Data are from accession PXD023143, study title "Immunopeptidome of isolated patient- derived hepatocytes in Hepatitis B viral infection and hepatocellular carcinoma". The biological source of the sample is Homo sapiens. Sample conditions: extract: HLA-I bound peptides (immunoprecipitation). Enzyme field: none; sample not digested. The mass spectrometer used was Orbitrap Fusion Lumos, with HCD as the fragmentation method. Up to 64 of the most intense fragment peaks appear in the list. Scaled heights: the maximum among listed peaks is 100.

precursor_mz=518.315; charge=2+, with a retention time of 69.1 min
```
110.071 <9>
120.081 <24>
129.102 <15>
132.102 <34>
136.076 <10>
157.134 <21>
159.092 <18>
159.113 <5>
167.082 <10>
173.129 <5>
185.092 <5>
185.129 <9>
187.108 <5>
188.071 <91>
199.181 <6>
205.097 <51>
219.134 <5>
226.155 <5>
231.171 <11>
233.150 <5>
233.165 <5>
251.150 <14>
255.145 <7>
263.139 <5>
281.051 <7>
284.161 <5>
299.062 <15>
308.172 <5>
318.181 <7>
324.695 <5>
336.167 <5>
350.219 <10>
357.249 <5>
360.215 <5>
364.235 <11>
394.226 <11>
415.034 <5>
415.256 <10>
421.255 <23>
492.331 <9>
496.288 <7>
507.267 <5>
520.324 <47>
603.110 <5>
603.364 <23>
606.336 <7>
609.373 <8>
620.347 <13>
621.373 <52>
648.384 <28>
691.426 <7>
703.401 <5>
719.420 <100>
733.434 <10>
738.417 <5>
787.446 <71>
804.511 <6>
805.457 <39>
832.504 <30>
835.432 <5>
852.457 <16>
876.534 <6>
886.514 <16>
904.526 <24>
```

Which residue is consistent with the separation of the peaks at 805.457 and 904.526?
Peak-to-peak difference 99.069; matches valine (V), residue mass 99.068.

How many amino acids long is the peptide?
It contains 10 residues.

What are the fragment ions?
132.102: y1, 231.171: y2, 415.256: y4, 251.150: b2, 364.235: b3, 421.255: b4, 520.324: b5, 621.373: b6, 805.457: b8, 904.526: b9, 603.364: b6-H2O, 787.446: b8-H2O, 394.226: b8-H2O++, 886.514: b9-H2O, 492.331: a5, 876.534: a9, 284.161: internal-PSV, 308.172: internal-HLG, 110.071: imm. H

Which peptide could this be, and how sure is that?
LHLGVTPSVI (0.99)

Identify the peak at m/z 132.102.
mz=132.102; ion=y1; description=the last residue (I), charge 1+